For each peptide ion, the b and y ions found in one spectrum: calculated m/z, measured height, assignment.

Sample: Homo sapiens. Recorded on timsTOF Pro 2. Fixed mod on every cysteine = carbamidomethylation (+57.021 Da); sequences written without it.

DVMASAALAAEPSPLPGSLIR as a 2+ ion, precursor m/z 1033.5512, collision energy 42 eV
mz 759.371 intens 100 [b8]
mz 1036.615 intens 68 [y10]
mz 642.393 intens 65 [y6]
mz 417.180 intens 49 [b4]
mz 575.249 intens 38 [b6]
mz 1236.695 intens 36 [y12]
mz 852.530 intens 34 [y8]
mz 1165.658 intens 33 [y11]
mz 504.212 intens 32 [b5]
mz 401.287 intens 29 [y3]
mz 646.286 intens 28 [b7]
mz 830.408 intens 26 [b9]
mz 1030.487 intens 24 [b11]
mz 1420.816 intens 24 [y14]
mz 901.445 intens 16 [b10]
mz 1307.732 intens 16 [y13]
mz 939.562 intens 8 [y9]

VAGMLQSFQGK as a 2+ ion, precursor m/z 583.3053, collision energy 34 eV
mz 228.134 intens 100 [b3]
mz 807.436 intens 74 [y7]
mz 472.259 intens 55 [b5]
mz 566.293 intens 55 [y5]
mz 479.261 intens 53 [y4]
mz 694.352 intens 51 [y6]
mz 359.175 intens 42 [b4]
mz 938.476 intens 36 [y8]
mz 995.498 intens 34 [y9]
mz 1066.535 intens 33 [y10]
mz 600.317 intens 9 [b6]
mz 834.418 intens 9 [b8]

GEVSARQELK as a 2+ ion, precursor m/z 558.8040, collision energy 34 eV
mz 831.468 intens 100 [y7]
mz 744.436 intens 77 [y6]
mz 857.411 intens 61 [b8]
mz 970.495 intens 54 [b9]
mz 673.399 intens 51 [y5]
mz 728.369 intens 50 [b7]
mz 930.537 intens 49 [y8]

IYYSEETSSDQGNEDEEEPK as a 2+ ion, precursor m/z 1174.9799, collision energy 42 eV
mz 244.166 intens 100 [y2]
mz 1175.474 intens 97 [b10]
mz 973.415 intens 78 [b8]
mz 1046.427 intens 74 [y9]
mz 886.383 intens 46 [b7]
mz 502.251 intens 42 [y4]
mz 746.320 intens 24 [y6]
mz 1463.577 intens 11 [y13]
mz 1060.447 intens 10 [b9]
mz 1174.486 intens 10 [y10]

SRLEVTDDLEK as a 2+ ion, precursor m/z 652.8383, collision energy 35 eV
mz 801.410 intens 100 [b7]
mz 916.437 intens 93 [b8]
mz 585.336 intens 84 [b5]
mz 504.266 intens 78 [y4]
mz 720.341 intens 63 [y6]
mz 276.155 intens 58 [y2]
mz 486.267 intens 52 [b4]
mz 389.239 intens 50 [y3]
mz 619.293 intens 43 [y5]
mz 686.383 intens 34 [b6]
mz 819.409 intens 34 [y7]
mz 948.452 intens 22 [y8]
mz 1029.521 intens 22 [b9]
mz 1158.564 intens 20 [b10]
mz 1061.536 intens 16 [y9]
mz 357.224 intens 7 [b3]